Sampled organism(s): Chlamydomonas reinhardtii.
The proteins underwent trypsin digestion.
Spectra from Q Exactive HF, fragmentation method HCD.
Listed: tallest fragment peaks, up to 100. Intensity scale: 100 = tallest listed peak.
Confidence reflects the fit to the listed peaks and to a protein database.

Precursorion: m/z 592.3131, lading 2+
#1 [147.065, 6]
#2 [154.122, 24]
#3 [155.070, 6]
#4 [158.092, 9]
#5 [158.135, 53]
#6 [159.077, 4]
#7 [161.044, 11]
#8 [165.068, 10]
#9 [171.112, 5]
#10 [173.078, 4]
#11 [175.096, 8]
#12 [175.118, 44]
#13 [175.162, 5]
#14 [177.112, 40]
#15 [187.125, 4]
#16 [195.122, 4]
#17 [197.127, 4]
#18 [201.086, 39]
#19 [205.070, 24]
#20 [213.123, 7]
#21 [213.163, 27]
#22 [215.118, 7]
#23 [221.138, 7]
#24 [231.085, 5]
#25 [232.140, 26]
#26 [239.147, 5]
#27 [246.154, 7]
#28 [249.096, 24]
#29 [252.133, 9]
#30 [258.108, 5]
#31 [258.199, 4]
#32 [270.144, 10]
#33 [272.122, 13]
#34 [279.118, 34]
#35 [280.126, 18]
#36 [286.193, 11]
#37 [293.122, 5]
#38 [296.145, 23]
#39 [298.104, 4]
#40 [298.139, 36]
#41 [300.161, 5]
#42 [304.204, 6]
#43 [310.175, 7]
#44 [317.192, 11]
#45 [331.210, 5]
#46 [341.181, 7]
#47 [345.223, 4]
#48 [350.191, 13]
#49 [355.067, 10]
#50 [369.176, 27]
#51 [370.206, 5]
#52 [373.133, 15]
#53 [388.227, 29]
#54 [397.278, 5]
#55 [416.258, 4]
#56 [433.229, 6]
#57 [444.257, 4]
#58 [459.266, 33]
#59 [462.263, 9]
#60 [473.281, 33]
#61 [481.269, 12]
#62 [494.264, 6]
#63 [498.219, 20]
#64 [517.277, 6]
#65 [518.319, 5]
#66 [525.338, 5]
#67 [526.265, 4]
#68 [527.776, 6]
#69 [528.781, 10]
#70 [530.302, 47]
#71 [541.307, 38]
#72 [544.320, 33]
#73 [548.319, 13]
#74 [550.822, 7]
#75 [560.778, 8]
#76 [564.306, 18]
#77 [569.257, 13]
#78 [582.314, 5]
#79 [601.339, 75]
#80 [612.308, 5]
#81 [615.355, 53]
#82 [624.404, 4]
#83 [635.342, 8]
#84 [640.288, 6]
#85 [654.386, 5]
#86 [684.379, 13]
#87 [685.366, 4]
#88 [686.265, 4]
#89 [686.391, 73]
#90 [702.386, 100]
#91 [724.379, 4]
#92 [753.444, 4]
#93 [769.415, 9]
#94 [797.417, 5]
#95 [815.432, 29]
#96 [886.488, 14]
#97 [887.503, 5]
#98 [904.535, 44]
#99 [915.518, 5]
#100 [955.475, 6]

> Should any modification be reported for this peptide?
Yes, it is modified: cyclisation to pyroglutamate on the N-terminus.

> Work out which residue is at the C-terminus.
Arginine, symbol R.

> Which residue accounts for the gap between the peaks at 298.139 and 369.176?
Gap of 71.037 observed, consistent with residue mass 71.037 for alanine (A).

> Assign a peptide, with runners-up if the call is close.
(pyro)-QSVAEAAAGVAAR, probability 90%

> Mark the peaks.
158.09 is y1-17; 175.12 is y1; 246.15 is y2; 270.14 is a3; 272.12 is internal-AEA; 280.13 is b3-18; 298.14 is b3; 300.16 is y3-17; 317.19 is y3; 341.18 is a4; 369.18 is b4; 416.26 is y4; 473.28 is y5; 498.22 is b5; 544.32 is y6; 569.26 is b6; 615.36 is y7; 640.29 is b7; 686.39 is y8; 797.42 is y9-18; 815.43 is y9

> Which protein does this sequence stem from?
OCRE domain-containing protein (CHLRE_06g299450v5, A0A2K3DQV0), residues 450 to 462.

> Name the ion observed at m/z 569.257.
The m/z 569.257 peak is b6, meaning the first 6 residues (QSVAEA), charge 1+.

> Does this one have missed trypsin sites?
Count: 0.

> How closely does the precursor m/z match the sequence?
The error is +10.4 ppm relative to the theoretical m/z of 592.3069.